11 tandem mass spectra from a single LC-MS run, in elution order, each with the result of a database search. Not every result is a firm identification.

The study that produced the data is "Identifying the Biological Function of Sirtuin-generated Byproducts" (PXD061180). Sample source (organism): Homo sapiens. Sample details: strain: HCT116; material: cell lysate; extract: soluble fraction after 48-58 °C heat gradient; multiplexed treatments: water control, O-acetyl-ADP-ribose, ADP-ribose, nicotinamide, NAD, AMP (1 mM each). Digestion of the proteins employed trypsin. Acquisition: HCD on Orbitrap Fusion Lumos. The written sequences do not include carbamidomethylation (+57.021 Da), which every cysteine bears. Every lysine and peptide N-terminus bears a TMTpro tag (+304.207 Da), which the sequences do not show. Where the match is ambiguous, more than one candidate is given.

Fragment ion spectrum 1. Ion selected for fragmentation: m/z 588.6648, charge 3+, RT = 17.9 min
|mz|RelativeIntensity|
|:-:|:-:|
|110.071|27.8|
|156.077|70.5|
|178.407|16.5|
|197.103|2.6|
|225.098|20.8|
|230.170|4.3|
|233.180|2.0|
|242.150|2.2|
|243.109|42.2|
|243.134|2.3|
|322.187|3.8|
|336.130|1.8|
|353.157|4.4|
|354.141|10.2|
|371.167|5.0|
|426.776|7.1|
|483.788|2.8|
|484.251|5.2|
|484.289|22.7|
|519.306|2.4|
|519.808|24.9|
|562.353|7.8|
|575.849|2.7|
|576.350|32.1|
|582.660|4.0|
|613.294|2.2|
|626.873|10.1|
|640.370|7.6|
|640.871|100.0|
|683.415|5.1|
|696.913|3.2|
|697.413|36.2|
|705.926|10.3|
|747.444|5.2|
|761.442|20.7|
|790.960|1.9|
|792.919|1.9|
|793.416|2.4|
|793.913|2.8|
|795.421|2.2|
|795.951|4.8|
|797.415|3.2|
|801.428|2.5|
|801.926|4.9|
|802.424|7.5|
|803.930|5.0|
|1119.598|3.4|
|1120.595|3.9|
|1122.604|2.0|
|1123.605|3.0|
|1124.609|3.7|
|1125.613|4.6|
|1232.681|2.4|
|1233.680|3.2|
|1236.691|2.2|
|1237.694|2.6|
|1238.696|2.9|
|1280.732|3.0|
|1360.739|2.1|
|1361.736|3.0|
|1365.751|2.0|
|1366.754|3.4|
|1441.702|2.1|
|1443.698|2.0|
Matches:
  KDDALELQSH (99%)
Annotated peaks:
110.071  imm H
156.077  y1
225.098  y2-H2O
242.150  internal LQ
243.109  y2
243.134  internal LE
353.157  y3-H2O
354.141  y3-NH3
371.167  y3
426.776  b2^2
484.251  y4
484.289  b3^2
519.808  b4^2
576.350  b5^2
582.660  parent-H2O^3
613.294  y5
640.871  b6^2
697.413  b7^2
761.442  b8^2
795.951  b9-H2O^2
797.415  y7
1280.732  b6

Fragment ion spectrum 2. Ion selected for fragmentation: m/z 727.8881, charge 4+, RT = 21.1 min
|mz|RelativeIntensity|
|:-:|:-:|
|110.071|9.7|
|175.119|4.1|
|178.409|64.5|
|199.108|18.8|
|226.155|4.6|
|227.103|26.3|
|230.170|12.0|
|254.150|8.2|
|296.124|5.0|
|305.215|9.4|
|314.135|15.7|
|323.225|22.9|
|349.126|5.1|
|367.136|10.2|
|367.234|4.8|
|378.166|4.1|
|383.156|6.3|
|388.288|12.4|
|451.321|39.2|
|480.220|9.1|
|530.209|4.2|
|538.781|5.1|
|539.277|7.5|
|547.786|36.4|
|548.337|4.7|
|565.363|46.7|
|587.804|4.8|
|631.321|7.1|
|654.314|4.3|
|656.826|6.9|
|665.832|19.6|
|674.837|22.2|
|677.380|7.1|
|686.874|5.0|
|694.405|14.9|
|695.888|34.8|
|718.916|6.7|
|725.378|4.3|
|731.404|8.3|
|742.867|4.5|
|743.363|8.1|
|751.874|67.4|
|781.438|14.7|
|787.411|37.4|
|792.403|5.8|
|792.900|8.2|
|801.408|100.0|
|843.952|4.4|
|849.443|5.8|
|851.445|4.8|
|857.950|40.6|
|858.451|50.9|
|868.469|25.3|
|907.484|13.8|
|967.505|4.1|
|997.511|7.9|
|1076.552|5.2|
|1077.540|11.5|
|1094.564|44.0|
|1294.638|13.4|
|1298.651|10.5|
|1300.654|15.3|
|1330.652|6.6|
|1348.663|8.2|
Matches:
  NDHLTSTTSSPGVIVPESSENK at M+1 (99%)
Annotated peaks:
110.071  imm H
199.108  internal PE-CO
227.103  internal PE
254.150  internal PGV
296.124  internal PES-H2O
305.215  tag ion
314.135  internal PES
367.234  internal PGVI
451.321  y1
530.209  internal PESSE
538.781  y7-H2O^2
539.277  y7-NH3^2
547.786  y7^2
548.337  y2-NH3
565.363  y2
587.804  b8^2
631.321  b9^2
654.314  b3-NH3
665.832  b10-H2O^2
674.837  b10^2
677.380  y3-NH3
694.405  y3
742.867  b12-H2O^2
743.363  b12-NH3^2
751.874  b12^2
781.438  y4
792.403  b13-H2O^2
792.900  b13-NH3^2
801.408  b13^2
849.443  b14-NH3^2
851.445  y5-NH3
857.950  b14^2
858.451  b14^2 M+1
868.469  y5
907.484  b15^2
997.511  y6
1076.552  y7-H2O
1077.540  y7-NH3
1094.564  y7
1330.652  b10-H2O
1348.663  b10

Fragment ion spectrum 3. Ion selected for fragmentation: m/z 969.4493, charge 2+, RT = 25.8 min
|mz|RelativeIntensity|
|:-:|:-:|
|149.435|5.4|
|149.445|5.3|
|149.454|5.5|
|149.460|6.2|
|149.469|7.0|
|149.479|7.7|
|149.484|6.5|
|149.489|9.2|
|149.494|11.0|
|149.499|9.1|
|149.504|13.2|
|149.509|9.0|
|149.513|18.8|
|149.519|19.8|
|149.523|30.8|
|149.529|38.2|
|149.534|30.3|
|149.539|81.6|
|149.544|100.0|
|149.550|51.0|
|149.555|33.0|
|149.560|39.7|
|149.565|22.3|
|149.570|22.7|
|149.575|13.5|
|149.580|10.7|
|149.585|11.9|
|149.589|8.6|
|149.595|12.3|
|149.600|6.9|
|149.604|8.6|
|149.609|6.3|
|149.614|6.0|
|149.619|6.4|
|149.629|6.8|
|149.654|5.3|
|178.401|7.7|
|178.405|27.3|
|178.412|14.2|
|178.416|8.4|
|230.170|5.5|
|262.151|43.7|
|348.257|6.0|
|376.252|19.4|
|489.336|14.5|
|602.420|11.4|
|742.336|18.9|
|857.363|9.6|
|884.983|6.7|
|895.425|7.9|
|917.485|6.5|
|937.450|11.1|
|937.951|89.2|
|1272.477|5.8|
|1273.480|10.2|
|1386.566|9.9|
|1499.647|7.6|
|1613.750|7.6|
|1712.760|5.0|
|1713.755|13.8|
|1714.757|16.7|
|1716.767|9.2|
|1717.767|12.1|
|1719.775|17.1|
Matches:
  ALLGCM[Oxidation]DDYTTDSR (80%)
Annotated peaks:
262.151  y2
348.257  a1
376.252  b1
489.336  b2
602.420  b3
742.336  y6
857.363  y7
937.450  parent-CH4SO^2
1272.477  y11-CH4SO

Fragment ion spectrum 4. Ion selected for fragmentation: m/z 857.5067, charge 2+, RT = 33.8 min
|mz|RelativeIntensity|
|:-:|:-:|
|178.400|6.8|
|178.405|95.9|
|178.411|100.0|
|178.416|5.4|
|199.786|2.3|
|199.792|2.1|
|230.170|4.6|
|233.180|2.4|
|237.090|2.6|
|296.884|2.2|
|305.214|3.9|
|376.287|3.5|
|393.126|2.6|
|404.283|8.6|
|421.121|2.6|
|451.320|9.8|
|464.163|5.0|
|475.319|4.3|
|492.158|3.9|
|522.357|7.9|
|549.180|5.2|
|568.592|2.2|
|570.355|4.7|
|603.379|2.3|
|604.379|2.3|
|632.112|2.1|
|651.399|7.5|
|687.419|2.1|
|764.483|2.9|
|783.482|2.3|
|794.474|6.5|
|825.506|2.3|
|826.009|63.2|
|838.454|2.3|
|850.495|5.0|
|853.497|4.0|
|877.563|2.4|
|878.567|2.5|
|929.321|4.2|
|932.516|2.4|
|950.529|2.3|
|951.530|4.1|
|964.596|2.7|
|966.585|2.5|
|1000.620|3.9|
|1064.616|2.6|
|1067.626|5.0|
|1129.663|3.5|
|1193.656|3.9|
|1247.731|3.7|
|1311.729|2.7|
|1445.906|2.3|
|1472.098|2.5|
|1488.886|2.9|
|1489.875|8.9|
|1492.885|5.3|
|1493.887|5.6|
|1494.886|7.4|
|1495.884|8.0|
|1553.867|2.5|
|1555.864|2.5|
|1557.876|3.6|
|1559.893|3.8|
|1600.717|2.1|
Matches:
  VAQM[Oxidation]SLIEAK (90%)
Annotated peaks:
305.214  tag ion
376.287  a1
404.283  b1
451.320  y1
475.319  b2
522.357  y2
603.379  b3
651.399  y3
764.483  y4
825.506  parent-CH4SO^2
877.563  y5
878.567  y5 M+1
932.516  b6-H2O
950.529  b6
964.596  y6

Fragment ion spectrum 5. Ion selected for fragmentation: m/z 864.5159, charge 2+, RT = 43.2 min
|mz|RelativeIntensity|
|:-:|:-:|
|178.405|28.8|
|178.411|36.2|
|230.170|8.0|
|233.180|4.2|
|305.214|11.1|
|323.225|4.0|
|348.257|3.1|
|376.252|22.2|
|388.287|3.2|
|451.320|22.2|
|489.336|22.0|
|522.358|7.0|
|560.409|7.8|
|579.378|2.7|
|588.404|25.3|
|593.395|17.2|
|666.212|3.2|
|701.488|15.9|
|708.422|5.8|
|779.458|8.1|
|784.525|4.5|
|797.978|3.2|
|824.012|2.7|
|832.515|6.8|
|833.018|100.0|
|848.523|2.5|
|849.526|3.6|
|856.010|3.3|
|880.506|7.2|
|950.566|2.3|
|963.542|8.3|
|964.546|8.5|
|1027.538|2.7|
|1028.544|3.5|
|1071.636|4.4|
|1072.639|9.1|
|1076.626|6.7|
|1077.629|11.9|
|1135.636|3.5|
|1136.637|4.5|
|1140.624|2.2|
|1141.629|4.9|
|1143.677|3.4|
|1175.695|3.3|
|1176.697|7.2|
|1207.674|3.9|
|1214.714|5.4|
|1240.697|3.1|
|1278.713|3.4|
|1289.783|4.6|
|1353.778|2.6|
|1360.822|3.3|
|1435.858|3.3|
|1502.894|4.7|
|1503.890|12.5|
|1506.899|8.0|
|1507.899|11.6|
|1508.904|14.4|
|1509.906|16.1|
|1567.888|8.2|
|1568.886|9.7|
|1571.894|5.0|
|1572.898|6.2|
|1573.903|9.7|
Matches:
  ALVLM[Oxidation]TADAAK (99%)
Annotated peaks:
305.214  tag ion
348.257  a1
376.252  b1
451.320  y1
489.336  b2
522.358  y2
560.409  a3
588.404  b3
593.395  y3
701.488  b4
708.422  y4
779.458  y5
784.525  b5-CH4SO
832.515  parent-CH4SO^2
848.523  b5
880.506  y6
963.542  y7-CH4SO
964.546  y7-CH4SO M+1
1027.538  y7
1071.636  b8-CH4SO
1076.626  y8-CH4SO
1135.636  b8
1136.637  b8 M+1
1140.624  y8
1175.695  y9-CH4SO

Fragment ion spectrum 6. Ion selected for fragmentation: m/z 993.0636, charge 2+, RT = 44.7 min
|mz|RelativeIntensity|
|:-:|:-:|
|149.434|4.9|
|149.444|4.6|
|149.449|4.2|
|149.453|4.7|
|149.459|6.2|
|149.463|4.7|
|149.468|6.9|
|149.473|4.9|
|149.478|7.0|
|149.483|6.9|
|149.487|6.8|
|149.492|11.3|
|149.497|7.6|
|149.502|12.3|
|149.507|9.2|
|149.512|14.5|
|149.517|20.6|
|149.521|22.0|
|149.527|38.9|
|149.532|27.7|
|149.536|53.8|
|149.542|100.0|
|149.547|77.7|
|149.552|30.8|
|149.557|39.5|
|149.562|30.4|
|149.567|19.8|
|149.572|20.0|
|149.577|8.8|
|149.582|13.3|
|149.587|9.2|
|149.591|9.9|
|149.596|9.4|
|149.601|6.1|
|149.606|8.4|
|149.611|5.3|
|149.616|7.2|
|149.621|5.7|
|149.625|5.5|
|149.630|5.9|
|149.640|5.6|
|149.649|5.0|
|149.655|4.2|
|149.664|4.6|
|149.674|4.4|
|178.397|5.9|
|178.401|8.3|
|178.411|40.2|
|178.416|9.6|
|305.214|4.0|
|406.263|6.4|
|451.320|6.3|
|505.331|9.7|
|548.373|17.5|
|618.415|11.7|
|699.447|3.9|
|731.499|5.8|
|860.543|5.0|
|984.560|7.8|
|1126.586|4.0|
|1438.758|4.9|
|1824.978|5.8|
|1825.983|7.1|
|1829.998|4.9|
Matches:
  TVIIEQSW[Dioxidation]GSPK (35%)
Annotated peaks:
305.214  tag ion
406.263  b1
451.320  y1
505.331  b2
548.373  y2
618.415  b3
731.499  b4
860.543  b5
984.560  parent-NH3^2

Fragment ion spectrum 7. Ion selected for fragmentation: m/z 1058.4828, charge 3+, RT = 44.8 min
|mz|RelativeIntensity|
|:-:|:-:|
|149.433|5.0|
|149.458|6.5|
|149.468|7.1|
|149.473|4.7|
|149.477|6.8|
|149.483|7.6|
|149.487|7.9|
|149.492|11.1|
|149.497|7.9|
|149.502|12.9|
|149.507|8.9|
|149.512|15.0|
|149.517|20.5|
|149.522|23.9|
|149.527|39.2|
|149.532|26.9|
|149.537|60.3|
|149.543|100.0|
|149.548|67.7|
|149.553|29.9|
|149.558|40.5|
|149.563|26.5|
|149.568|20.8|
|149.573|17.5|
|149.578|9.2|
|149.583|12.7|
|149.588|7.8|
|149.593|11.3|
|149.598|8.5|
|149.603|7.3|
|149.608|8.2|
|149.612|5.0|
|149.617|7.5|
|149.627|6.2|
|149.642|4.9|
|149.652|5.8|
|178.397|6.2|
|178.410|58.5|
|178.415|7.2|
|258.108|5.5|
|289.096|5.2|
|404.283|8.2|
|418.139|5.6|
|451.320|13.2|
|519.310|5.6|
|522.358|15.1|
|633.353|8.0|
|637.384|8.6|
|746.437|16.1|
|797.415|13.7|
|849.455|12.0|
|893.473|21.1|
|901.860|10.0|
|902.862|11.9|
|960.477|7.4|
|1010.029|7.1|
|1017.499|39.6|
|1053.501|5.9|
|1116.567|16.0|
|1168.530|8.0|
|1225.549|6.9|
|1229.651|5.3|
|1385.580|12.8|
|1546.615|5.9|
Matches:
  VDNLM[Oxidation]CDGCCQEAAIVGYCDAK (99%)
Annotated peaks:
404.283  b1
418.139  internal CQE
451.320  y1
519.310  b2
522.358  y2
633.353  b3
637.384  y3
746.437  b4
797.415  y4
893.473  b5
960.477  y5
1017.499  y6
1053.501  b6
1116.567  y7
1168.530  b7
1225.549  b8
1229.651  y8
1385.580  b9

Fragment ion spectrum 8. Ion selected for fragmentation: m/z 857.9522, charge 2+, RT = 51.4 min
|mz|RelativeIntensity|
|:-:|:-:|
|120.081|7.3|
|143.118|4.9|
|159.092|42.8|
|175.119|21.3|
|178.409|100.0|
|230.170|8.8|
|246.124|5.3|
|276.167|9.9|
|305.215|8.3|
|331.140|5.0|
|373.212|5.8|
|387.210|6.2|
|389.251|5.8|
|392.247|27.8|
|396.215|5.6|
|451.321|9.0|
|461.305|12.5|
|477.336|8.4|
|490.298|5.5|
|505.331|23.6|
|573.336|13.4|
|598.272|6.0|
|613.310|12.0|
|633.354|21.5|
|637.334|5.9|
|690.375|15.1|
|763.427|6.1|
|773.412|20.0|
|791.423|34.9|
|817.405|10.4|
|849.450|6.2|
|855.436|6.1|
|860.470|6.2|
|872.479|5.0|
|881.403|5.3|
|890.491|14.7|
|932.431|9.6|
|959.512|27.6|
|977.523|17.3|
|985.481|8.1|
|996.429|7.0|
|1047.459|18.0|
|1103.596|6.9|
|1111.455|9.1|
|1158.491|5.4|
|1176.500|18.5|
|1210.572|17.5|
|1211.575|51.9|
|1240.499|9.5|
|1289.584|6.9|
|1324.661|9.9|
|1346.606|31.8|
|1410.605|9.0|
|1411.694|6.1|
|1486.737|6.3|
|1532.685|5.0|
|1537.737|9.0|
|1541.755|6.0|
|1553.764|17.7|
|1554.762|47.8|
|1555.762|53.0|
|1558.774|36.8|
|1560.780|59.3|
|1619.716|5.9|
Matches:
  SIPEELEFQYR (70%)
Annotated peaks:
120.081  imm F
175.119  y1
305.215  tag ion
392.247  b1
477.336  a2
505.331  b2
613.310  y4
855.436  y6
860.470  b5
1210.572  y9

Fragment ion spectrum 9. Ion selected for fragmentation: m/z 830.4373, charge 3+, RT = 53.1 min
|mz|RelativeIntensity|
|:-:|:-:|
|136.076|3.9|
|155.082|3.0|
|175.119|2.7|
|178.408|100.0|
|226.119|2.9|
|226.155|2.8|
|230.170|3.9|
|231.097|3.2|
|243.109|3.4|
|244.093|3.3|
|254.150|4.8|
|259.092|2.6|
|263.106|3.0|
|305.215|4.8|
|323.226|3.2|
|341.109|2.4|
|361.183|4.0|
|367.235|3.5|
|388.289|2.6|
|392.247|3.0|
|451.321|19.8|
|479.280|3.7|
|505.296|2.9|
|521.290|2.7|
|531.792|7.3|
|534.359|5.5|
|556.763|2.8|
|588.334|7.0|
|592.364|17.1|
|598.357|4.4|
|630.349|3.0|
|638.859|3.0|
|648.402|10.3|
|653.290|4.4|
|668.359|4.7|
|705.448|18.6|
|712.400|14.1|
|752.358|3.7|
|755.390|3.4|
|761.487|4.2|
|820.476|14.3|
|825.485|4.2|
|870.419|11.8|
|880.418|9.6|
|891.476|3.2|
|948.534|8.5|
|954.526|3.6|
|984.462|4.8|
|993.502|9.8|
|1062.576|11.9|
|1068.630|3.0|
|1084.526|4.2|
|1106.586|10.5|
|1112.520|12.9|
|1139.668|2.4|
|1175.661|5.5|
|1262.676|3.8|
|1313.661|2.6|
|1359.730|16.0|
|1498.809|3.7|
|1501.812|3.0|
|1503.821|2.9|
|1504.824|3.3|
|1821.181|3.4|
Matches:
  SSLLDQNLTEEEINM[Oxidation]K at M+1 (90%)
Annotated peaks:
305.215  tag ion
392.247  b1
451.321  y1
479.280  b2
534.359  y2-CH4SO
592.364  b3
598.357  y2
648.402  y3-CH4SO
705.448  b4
712.400  y3
761.487  y4-CH4SO
820.476  b5
825.485  y4
948.534  b6
954.526  y5
1062.576  b7
1175.661  b8
1313.661  y8

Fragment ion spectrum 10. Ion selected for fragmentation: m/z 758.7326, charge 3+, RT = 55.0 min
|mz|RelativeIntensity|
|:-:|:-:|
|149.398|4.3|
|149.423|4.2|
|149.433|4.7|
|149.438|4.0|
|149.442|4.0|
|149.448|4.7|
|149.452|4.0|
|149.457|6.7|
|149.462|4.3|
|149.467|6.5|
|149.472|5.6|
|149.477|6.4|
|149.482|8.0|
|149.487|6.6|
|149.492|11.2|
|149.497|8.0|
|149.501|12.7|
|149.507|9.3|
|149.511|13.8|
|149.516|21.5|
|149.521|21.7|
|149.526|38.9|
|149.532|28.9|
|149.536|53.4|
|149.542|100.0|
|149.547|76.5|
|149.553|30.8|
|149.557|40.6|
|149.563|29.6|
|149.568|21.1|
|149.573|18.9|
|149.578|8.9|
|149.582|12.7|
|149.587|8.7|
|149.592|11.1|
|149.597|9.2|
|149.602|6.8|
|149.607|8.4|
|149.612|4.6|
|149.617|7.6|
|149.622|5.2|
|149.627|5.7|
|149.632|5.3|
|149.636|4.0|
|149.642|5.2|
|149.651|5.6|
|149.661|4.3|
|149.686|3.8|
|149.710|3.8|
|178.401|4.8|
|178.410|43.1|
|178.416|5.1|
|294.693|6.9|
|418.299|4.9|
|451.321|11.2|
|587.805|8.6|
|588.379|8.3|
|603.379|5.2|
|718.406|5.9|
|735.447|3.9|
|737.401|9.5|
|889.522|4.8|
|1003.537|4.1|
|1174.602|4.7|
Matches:
  LGQN[Deamidated]GLDNGFAM[Oxidation]FHK (75%)
Annotated peaks:
294.693  y2^2
418.299  b1
451.321  y1
588.379  y2
603.379  b3
718.406  b4
735.447  y3
737.401  parent-CH4SO^3
889.522  y5-CH4SO
1003.537  b7
1174.602  b9

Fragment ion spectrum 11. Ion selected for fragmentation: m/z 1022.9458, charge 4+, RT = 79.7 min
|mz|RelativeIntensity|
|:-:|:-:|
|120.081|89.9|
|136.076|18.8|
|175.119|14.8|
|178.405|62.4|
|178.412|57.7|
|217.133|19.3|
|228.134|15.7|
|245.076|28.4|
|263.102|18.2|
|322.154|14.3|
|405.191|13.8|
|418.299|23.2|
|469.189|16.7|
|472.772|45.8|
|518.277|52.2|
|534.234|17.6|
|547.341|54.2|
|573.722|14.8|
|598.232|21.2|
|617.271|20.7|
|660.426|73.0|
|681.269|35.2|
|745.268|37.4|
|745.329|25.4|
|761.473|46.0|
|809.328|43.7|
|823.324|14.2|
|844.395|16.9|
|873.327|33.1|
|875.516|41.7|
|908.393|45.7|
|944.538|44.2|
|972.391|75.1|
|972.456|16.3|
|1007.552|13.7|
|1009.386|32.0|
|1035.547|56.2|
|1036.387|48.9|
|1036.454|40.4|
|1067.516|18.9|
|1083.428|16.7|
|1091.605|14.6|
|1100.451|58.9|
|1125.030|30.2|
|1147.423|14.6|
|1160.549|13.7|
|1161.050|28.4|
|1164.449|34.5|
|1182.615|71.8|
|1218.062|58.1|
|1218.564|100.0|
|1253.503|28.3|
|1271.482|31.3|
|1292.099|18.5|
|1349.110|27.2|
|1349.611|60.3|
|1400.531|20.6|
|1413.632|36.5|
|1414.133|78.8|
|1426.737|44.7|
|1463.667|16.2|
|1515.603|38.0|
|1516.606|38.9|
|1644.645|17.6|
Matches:
  LEITNCFPFPQHTEDDADFDEVQYQM[Oxidation]EMM[Dioxidation]R (50%)
  LEITNCFPFPQHTEDDADFDEVQYQM[Oxidation]EM[Dioxidation]MR (30%)
  LEITNCFPFPQHTEDDADFDEVQYQMEM[Dioxidation]M[Oxidation]R (10%)
Annotated peaks (top candidate):
120.081  imm F
136.076  imm Y
175.119  y1
228.134  internal VQ
245.076  internal ED
263.102  internal DF
418.299  b1
469.189  y3
547.341  b2
573.722  y8-H2O^2
598.232  y4
660.426  b3
681.269  y5-CH4SO
745.268  y5
761.473  b4
809.328  y6-CH4SO
873.327  y6
875.516  b5
972.391  y7-CH4SO
1007.552  a6
1035.547  b6
1036.387  y7
1067.516  b15^2
1100.451  y8-CH4SO
1125.030  b16^2
1147.423  y8-NH3
1160.549  b17^2
1161.050  b17^2 M+1
1164.449  y8
1182.615  b7
1218.062  b18^2
1218.564  b18^2 M+1
1349.110  b20^2
1349.611  b20^2 M+1
1413.632  b21^2
1414.133  b21^2 M+1
1426.737  b9